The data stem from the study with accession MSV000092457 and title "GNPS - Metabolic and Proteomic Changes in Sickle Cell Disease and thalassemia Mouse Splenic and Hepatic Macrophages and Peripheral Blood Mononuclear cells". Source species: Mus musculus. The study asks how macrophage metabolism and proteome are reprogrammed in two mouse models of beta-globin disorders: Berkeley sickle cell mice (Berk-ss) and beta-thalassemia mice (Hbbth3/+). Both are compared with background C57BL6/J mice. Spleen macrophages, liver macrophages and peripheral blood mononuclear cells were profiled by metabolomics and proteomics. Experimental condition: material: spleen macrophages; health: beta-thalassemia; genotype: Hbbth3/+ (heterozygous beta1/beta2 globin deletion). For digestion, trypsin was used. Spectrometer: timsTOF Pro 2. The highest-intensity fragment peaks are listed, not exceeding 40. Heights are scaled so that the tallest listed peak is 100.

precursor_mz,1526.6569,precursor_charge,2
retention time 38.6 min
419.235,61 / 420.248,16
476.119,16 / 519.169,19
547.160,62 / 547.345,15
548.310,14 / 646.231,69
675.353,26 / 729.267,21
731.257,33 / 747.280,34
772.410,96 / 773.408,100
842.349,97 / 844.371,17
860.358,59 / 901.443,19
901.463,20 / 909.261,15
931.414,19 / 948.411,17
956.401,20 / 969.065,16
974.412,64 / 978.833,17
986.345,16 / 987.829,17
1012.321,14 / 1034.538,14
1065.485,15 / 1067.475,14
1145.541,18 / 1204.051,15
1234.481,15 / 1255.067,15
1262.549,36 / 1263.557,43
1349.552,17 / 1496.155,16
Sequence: [Gln->pyro-Glu]-QC[Carbamidomethyl]M[Oxidation]GAVTLNPAADSFDISC[Carbamidomethyl]NEPGAQPFR, 90%
Modifications: cyclisation to pyroglutamate on the N-terminus, carbamidomethylation on C2, oxidation on M3 and carbamidomethylation on C19; Formula: C128H194N36O45S3; Calculated mass: 3051.3161 Da; Precursor error: -5.5 ppm; Cleavages seen: 11 of 27; Source protein: Cathelicidin antimicrobial peptide (Camp, P51437); Protein's organism: Mus musculus; Precursor neutral mass: 3051.299 Da
Matched peaks: [(419.235, "y3"), (476.119, "b4"), (519.169, "a5"), (547.160, "b5"), (646.231, "b6"), (675.353, "y6"), (729.267, "b7-H2O"), (747.280, "b7"), (772.410, "y7"), (842.349, "b8-H2O"), (860.358, "b8"), (901.443, "y8"), (956.401, "b9-H2O"), (974.412, "b9"), (1204.051, "y22²⁺"), (1262.549, "y11"), (1263.557, "y11+i")]